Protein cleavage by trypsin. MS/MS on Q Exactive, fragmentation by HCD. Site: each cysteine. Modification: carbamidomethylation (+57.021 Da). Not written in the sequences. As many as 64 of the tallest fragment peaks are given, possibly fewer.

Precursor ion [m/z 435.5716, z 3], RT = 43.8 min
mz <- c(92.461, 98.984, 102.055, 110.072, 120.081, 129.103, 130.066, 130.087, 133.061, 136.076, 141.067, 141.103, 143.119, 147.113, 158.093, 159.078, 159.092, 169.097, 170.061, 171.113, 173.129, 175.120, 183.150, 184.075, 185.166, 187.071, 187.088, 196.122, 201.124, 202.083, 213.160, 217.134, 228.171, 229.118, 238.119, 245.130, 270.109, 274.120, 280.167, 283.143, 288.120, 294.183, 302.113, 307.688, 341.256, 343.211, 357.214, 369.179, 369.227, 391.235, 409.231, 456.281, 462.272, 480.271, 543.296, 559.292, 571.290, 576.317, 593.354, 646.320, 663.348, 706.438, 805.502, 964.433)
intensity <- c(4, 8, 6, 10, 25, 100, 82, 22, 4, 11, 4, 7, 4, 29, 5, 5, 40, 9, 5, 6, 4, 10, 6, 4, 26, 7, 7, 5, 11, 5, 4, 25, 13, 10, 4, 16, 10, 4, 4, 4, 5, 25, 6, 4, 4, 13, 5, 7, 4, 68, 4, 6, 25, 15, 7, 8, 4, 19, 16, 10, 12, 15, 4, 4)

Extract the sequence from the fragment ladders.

Precursor neutral mass is 1303.693 Da (m/z 435.5716, charge state 3+).

Here is the y series, read from the C-terminus and starting from water plus a proton (19.018):
y1 147.113: +128.095 = K
y2 294.183: +147.070 = F
y3 391.235: +97.052 = P
y4 462.272: +71.037 = A
y5 576.317: +114.045 = N
y6 663.348: +87.031 = S
Beyond the last y ion, up to the whole peptide (MH+): 641.35 = residues not identified by this step

b ions: N-terminus first, starting mass one proton (1.007):
b2 228.171: +227.164 = possibly K + V
b3 341.256: +113.085 = L/I
b4 456.281: +115.025 = D

Joining the ladders at b 456.281 and y 663.348: 186.08 = W

Putting the steps together: (227.164 Da)LDWSNAPFK. This is not a full sequence. L = Leu or Ile.

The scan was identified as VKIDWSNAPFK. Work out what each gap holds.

VK weighs 227.163, for the gap of 227.164.
Calculated mass 1303.692 Da; observed 1303.693 Da.

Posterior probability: 99%
Ions assigned: y1-H2O 129.103, y3 391.235, immonium W 159.092, y1 147.113, immonium F 120.081, y4 462.272, y2 294.183, y1-NH3 130.087, y5 576.317, b2 228.171, y6 663.348, y6-NH3 646.320, y5-NH3 559.292, internal KIDW 543.296, b4 456.281, internal KID 357.214, y3^2 196.122, internal NAP 283.143, b10-NH3^2 571.290, b3 341.256